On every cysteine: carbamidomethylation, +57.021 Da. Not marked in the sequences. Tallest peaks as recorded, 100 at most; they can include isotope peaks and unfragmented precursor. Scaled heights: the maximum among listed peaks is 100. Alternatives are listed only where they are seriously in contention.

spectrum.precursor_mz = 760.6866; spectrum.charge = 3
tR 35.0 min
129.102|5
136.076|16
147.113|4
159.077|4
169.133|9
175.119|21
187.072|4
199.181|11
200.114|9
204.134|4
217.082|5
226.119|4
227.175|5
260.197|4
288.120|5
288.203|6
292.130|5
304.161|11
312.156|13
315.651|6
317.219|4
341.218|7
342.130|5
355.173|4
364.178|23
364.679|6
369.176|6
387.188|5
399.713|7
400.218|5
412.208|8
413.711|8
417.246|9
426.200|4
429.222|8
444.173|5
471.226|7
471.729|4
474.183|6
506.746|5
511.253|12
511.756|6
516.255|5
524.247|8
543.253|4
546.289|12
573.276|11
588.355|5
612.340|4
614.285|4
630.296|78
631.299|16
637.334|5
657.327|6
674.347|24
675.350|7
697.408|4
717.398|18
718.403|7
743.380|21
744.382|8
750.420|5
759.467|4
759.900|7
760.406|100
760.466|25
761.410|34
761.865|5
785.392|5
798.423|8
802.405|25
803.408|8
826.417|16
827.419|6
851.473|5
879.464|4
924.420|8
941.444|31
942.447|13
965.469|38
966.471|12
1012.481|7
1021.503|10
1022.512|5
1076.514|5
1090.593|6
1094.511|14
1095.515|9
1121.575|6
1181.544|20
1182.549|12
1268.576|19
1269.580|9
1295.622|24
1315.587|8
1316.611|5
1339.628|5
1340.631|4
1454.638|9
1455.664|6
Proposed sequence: (+43.01)-RQTSGGPVDASSEYQQELER (confidence 99%)
Modified residues: carbamylation on the N-terminus | Formula: C92H146N30O38 | Monoisotopic mass: 2279.0414 Da | Share of listed intensity explained: 55% | Cleavages seen: 18 of 19 | Source protein: ATP synthase peripheral stalk subunit F6, mitochondrial (ATP5PF, P18859) | Location: 54-73 | Neutral mass: 2279.038 Da
Annotation:
| m/z | ion |
|---|---|
| 136.076 | Imm-Y |
| 159.077 | internal AS |
| 175.119 | y1 |
| 187.072 | internal DA |
| 200.114 | b1 |
| 217.082 | internal SE |
| 292.130 | internal YQ |
| 304.161 | y2 |
| 312.156 | internal PVD |
| 315.651 | b6++ |
| 355.173 | b7-H2O++ |
| 364.178 | b7++ |
| 364.679 | b7++ isotope |
| 369.176 | internal GPVD |
| 413.711 | b8++ |
| 417.246 | y3 |
| 429.222 | b3 |
| 471.226 | b9++ |
| 471.729 | b9++ isotope |
| 506.746 | b10++ |
| 516.255 | b4 |
| 546.289 | y4 |
| 573.276 | b5 |
| 630.296 | b6 |
| 631.299 | b6 isotope |
| 657.327 | y5-NH3 |
| 674.347 | y5 |
| 675.350 | y5 isotope |
| 798.423 | a8 |
| 802.405 | y6 |
| 803.408 | y6 isotope |
| 826.417 | b8 |
| 827.419 | b8 isotope |
| 924.420 | b9-NH3 |
| 941.444 | b9 |
| 942.447 | b9 isotope |
| 965.469 | y7 |
| 966.471 | y7 isotope |
| 1012.481 | b10 |
| 1094.511 | y8 |
| 1095.515 | y8 isotope |
| 1181.544 | y9 |
| 1182.549 | y9 isotope |
| 1268.576 | y10 |
| 1269.580 | y10 isotope |
| 1315.587 | b13 |
| 1454.638 | y12 |

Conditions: The sample comes from Homo sapiens. Recorded for this sample: clinical group: histologically normal; time: adult; material: monocytes; extract: basic reversed-phase peptide fractionation; method: basic reversed-phase fractionation, LTQ Orbitrap Elite; fraction: 11. Enzyme used for proteolysis: trypsin. The fragmentation method was HCD.